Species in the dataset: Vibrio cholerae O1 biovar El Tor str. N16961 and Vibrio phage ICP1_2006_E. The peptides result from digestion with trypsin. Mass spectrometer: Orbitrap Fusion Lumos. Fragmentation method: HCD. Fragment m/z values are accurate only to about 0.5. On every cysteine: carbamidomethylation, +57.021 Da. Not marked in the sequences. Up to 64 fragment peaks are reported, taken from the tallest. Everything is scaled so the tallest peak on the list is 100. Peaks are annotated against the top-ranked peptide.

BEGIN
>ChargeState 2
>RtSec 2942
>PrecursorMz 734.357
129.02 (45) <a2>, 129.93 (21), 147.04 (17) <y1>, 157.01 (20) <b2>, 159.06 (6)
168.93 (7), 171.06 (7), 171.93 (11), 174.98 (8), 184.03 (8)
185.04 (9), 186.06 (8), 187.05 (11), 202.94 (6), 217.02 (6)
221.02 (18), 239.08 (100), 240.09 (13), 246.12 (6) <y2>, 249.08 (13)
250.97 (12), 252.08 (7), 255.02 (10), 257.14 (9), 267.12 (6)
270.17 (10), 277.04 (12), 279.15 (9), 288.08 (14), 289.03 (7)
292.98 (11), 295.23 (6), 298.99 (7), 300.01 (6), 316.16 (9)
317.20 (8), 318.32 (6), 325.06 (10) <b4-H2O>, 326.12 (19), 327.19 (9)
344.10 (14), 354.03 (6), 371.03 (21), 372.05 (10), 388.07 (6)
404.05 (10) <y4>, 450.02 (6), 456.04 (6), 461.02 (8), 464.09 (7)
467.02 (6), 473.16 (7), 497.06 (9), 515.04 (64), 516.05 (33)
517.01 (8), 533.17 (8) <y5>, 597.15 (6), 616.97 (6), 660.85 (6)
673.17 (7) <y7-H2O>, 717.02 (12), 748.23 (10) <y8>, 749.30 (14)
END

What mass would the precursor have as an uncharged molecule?
With 1.00728 as the proton mass, (m/z − 1.00728) × 2 = 1466.699 Da.

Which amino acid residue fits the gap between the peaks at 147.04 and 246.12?
The separation is 99.08, consistent with valine (V) at residue mass 99.07.

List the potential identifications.
GVEGTFEGGTESAVK - 0.99